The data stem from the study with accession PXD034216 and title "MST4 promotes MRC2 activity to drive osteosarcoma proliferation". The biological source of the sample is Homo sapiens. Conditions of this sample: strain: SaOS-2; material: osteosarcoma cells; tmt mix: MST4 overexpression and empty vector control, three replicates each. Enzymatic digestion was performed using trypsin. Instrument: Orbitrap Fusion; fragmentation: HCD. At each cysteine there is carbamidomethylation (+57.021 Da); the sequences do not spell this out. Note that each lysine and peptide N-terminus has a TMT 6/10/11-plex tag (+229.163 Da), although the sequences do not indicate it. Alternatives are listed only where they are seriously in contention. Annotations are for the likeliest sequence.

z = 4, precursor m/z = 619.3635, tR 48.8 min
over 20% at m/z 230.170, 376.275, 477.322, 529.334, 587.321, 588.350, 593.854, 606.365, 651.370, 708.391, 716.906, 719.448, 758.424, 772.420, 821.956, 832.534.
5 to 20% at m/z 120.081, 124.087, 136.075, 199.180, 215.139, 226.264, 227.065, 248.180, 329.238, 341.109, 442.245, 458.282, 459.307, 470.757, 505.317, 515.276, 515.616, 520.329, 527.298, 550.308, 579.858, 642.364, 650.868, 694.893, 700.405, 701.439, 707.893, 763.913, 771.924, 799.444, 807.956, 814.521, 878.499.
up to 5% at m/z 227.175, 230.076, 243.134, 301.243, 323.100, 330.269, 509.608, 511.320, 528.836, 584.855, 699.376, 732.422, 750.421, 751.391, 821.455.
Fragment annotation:
m/z 772.42: b9 2+
m/z 651.37: b7 2+
m/z 606.37: y3
m/z 477.32: y2
m/z 529.33: b5 2+
m/z 230.17: cleaved tag
m/z 708.39: b8 2+
m/z 719.45: y4
m/z 376.28: y1
m/z 821.96: b10 2+
m/z 593.85: b6 2+
m/z 588.35: y3-H2O
m/z 587.32: b3
m/z 832.53: y5
m/z 701.44: y4-H2O
m/z 520.33: b5-H2O 2+
m/z 700.41: b4
m/z 878.50: b11 2+
m/z 199.18: int LL-CO
m/z 329.24: b1
m/z 215.14: int EL-CO
m/z 458.28: b2
m/z 459.31: y2-H2O
m/z 642.36: b7-H2O 2+
m/z 814.52: y5-H2O
m/z 763.91: b9-NH3 2+
m/z 584.86: b6-H2O 2+
m/z 227.18: int LL
m/z 243.13: int EL
m/z 230.08: int DN
m/z 301.24: a1
Best match: VEELKEDNQVLLETK, 99%
Chemical formula: C101[13C]12H191N22[15N]3O35
Error: +0.0 ppm
Share of listed intensity explained: 74%
Cleavages seen: 14 of 14
From protein: Girdin (CCDC88A, Q3V6T2)
Taxon: Homo sapiens